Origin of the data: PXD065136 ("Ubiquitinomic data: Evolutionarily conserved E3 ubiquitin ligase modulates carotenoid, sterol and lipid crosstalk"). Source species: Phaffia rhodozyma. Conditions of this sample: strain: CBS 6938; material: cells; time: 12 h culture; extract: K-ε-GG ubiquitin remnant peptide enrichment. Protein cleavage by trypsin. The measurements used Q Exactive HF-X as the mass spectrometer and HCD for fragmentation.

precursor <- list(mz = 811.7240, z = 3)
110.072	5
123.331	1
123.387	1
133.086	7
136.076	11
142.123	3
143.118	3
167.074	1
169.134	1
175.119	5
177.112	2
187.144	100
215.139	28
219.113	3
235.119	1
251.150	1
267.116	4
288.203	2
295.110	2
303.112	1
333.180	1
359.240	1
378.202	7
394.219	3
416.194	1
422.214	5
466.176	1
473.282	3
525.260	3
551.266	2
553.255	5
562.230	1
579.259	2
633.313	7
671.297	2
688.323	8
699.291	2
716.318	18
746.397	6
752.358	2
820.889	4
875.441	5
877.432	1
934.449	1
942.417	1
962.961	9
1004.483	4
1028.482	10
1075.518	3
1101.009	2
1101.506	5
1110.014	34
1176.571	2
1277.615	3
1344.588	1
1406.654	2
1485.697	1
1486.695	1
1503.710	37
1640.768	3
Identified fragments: 110.072 [imm H] | 136.076 [imm Y] | 175.119 [y1] | 187.144 [a2] | 215.139 [b2] | 235.119 [int HP] | 251.150 [int LH] | 267.116 [int YM-CO] | 288.203 [y2] | 295.110 [int YM] | 303.112 [int MGN] | 359.240 [y3] | 378.202 [b3] | 416.194 [int MGNL] | 422.214 [int GNLH] | 466.176 [int YMGN] | 473.282 [y4] | 633.313 [y5] | 746.397 [y6] | 752.358 [y13²⁺] | 820.889 [y14²⁺] | 875.441 [y7] | 877.432 [y15²⁺] | 934.449 [y16²⁺] | 962.961 [y17²⁺] | 1004.483 [y8] | 1028.482 [y18²⁺] | 1075.518 [y9] | 1101.009 [y19-H2O²⁺] | 1101.506 [y19-NH3²⁺] | 1110.014 [y19²⁺] | 1176.571 [y10] | 1277.615 [y11] | 1406.654 [y12] | 1485.697 [y13-H2O] | 1486.695 [y13-NH3] | 1503.710 [y13] | 1640.768 [y14]
Sequence: TIYMGNLHPETTAEELC[Carbamidomethyl]NAIR
Chance of being right: 0.99
Modified residues: carbamidomethylation on C17 | Mass error: +1.5 ppm | Explained intensity: 81% | Bond coverage: 19 of 20 | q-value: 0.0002 | Protein's organism: Phaffia rhodozyma | Measured neutral mass: 2432.150 Da